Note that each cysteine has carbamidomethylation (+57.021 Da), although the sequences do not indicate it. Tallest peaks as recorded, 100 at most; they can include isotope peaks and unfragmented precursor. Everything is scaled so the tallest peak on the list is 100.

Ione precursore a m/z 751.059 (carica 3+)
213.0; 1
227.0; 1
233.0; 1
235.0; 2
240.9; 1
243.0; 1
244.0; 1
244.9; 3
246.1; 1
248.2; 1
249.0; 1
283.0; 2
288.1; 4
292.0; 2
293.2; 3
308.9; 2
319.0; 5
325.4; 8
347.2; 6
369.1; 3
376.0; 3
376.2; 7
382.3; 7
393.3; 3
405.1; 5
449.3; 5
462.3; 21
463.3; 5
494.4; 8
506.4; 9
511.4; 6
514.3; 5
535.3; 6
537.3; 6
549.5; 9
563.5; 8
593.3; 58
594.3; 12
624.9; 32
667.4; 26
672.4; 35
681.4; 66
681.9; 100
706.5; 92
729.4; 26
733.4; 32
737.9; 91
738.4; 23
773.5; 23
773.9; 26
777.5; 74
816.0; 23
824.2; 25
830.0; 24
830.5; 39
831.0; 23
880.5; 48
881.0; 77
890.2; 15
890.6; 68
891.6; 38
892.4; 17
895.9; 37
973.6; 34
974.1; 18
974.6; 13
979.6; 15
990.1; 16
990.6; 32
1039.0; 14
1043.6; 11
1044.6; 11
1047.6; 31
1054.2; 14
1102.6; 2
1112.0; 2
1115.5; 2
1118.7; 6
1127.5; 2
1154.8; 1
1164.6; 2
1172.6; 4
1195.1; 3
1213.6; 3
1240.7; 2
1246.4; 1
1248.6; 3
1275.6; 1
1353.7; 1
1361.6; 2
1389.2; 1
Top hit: ASFSVEDLRENLLALMDSLK
Match probability: 99%
Could also be: none
Mods: none
Calculated mass: 2250.1566 Da
Explained intensity: 54%
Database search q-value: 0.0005
Protein match: Large ribosomal subunit protein uL1 (rplA, A0A1E7YQK7)
Protein positions: 178-197
Organism: Acidithiobacillus caldus
Measured neutral mass: 2250.155 Da
Residues the ladder does not order: A1-F3, L8-N11, S18-K20
Fragment assignments: y3 at 347.2 | b4 at 393.3 | y4 at 462.3 | y4 isotope at 463.3 | y13^3+ at 506.4 | y5 at 593.3 | y5 isotope at 594.3 | b11^2+ at 624.9 | b12-18^2+ at 672.4 | b12^2+ at 681.4 | y6 at 706.5 | b13-18^2+ or b13-17^2+ at 729.4 | b13^2+ at 737.9 | b14^2+ at 773.9 | y7 at 777.5 | y14^2+ at 816.0 | b15^2+ at 830.0 | y15^2+ at 880.5 | y8 at 890.6 | y8 isotope at 891.6 | b16^2+ at 895.9 | y17^2+ at 973.6 | b11 at 1248.6

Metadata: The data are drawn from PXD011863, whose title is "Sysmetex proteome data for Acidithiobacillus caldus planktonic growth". The biological material was derived from Acidithiobacillus caldus. Sample conditions: material: planktonic cells. Peptides were generated by digestion with trypsin. Run on LTQ Orbitrap Elite. MS2 resolution: low (0.5 m/z tolerance).